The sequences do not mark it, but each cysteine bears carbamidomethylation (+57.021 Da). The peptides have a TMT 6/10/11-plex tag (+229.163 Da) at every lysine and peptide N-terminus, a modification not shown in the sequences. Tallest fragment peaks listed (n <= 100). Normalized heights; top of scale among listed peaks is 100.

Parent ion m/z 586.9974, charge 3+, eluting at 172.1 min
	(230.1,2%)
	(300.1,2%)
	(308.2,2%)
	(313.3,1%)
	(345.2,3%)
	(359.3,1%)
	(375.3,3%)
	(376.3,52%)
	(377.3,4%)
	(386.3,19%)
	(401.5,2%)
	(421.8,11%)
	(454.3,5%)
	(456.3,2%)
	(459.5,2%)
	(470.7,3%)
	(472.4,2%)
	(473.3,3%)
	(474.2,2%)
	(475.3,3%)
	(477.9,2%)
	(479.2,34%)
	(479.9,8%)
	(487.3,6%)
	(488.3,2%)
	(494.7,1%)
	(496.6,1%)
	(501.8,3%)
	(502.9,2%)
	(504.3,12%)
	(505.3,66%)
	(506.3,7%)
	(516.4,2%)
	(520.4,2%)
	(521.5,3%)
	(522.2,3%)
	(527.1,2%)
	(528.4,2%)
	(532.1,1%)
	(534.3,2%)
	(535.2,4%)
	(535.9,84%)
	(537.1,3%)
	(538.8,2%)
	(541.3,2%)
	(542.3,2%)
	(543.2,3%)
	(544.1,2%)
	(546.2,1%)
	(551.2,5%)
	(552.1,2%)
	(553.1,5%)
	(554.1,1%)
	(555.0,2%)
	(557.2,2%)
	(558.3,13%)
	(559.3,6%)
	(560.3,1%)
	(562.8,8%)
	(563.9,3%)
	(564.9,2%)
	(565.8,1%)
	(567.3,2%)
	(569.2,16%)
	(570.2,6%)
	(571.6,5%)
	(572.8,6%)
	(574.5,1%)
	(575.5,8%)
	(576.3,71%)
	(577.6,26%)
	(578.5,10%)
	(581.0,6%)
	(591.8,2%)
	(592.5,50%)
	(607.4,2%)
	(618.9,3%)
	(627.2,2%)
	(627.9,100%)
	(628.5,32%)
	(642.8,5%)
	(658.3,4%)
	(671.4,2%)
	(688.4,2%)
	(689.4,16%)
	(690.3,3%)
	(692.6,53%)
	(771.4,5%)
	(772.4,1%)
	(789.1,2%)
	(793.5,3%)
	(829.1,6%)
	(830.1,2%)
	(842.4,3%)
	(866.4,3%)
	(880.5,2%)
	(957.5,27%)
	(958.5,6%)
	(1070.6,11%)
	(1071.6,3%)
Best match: CNPGLADLIAEK 99%
Modifications: only the fixed ones | Formula: C71[13C]8H133N17[15N]2O23S | Calculated monoisotopic mass: 1757.9752 Da | Intensity explained: 73% | Cleavages seen: 9 of 11 | From protein: Glycogen phosphorylase, liver form (Pygl, P09811) | Residues: 496-507 | Taxon: Rattus norvegicus | Observed mass: 1757.970 Da
Explained peaks:
* 345.2 = y4 2+
* 376.3 = y1
* 377.3 = y1 isotope
* 386.3 = b5 2+
* 421.8 = b6 2+
* 479.2 = b7 2+
* 504.3 = b2
* 505.3 = y2
* 506.3 = y2 isotope
* 535.9 = b8 2+
* 558.3 = y3-H2O
* 576.3 = y3
* 592.5 = b9 2+
* 627.9 = b10 2+
* 628.5 = y10 2+
* 658.3 = b4
* 671.4 = y4-H2O
* 689.4 = y4
* 690.3 = y4 isotope
* 692.6 = b11 2+
* 771.4 = b5
* 772.4 = b5 isotope
* 842.4 = b6
* 957.5 = b7
* 958.5 = b7 isotope
* 1070.6 = b8
* 1071.6 = b8 isotope

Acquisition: Species sampled: Rattus norvegicus. The sample: strain: Han Wistar (RjHan:WI); time: 12 weeks on diet; diet: CDAA and CSAA animals mixed in one TMT plex. Protease for the digest: trypsin. The peptide ions were fragmented by CID; the mass spectrometer was Orbitrap Fusion Lumos. MS2 resolution: low (0.5 m/z tolerance).